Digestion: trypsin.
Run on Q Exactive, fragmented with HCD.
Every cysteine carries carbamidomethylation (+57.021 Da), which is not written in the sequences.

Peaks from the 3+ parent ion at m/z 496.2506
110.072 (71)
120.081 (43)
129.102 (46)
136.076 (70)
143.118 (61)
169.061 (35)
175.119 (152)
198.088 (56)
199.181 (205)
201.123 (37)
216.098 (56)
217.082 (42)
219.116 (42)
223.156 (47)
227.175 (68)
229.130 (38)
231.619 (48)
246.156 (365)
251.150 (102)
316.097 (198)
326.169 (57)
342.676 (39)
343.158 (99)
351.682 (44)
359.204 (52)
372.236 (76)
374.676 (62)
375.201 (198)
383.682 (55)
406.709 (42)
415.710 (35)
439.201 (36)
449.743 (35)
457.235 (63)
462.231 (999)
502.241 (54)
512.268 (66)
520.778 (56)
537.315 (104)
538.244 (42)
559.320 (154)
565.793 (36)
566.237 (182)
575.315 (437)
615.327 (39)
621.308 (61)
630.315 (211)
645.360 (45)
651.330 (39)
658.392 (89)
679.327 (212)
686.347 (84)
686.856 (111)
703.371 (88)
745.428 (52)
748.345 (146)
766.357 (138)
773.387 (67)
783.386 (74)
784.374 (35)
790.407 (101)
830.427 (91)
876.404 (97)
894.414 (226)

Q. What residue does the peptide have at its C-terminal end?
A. Arginine, written R.

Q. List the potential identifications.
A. EGM(+15.99)IHISQLSEAR, 0.99

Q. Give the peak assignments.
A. 175.119 = y1+, 246.156 = y2+, 375.201 = y3+, 462.231 = y4+, 231.619 = y4++, 575.315 = y5+, 703.371 = y6+, 790.407 = y7+, 520.778 = y9++, 784.374 = b7+, 229.130 = y2-NH3+, 686.347 = y6-NH3+, 773.387 = y7-NH3+, 512.268 = y9-NH3++, 169.061 = b2-H2O+, 316.097 = b3-H2O+, 566.237 = b5-H2O+, 679.327 = b6-H2O+, 766.357 = b7-H2O+, 383.682 = b7-H2O++, 894.414 = b8-H2O+, 198.088 = int. SQ-H2O, 201.123 = int. IS, 216.098 = int. SQ, 217.082 = int. SE, 223.156 = int. IH-CO, 251.150 = int. IH, 110.072 = imm(H)

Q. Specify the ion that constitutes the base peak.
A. Peak m/z 462.231 -> y4+: the last 4 residues (SEAR), charge 1+.

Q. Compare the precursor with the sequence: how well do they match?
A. m/z calculated: 496.2488. Resulting error: +3.6 ppm.